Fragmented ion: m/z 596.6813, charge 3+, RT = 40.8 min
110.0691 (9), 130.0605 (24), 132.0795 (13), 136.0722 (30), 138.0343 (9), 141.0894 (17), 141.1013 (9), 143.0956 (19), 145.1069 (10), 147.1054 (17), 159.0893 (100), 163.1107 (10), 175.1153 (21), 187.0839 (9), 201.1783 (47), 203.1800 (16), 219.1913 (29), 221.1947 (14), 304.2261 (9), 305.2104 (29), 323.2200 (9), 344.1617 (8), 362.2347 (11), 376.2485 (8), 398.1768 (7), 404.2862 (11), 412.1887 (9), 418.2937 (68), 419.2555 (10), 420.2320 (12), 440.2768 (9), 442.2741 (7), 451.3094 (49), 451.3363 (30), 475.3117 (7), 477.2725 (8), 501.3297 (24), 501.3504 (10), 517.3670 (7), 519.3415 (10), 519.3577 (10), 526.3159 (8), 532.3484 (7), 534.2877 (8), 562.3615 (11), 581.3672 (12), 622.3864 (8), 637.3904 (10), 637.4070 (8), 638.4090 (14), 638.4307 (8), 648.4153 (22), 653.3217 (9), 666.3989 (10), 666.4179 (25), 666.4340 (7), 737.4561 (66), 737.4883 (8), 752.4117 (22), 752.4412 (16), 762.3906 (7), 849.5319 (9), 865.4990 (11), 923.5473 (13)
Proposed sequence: (itraq8)-LTFAWLDGEK(itraq8) (near certain)
Modified residues: an iTRAQ 8-plex tag on the N-terminus and an iTRAQ 8-plex tag on K10
Calculated mass: 1787.0079 Da
Cleavages seen: 8 of 9
Precursor neutral mass: 1787.022 Da
Residues the ladder does not order: G8-E9
Fragment matches: {"159.0893": "immonium W", "418.2937": "b1", "737.4561": "b4", "451.3094": "y1", "666.4179": "b3", "501.3297": "b2-H2O", "648.4153": "b3-H2O", "752.4117": "y4", "638.4090": "a3", "923.5473": "b5", "865.4990": "y5", "562.3615": "y2-H2O", "637.3904": "y3", "519.3415": "b2"}

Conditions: Sampled organism(s): Arachis hypogaea. Conditions of this sample: run type: fraction series; material: shell; extract: high-pH reversed-phase peptide fraction; itraq channels: mixed treatment conditions. Digested with trypsin. Data acquired on TripleTOF 5600.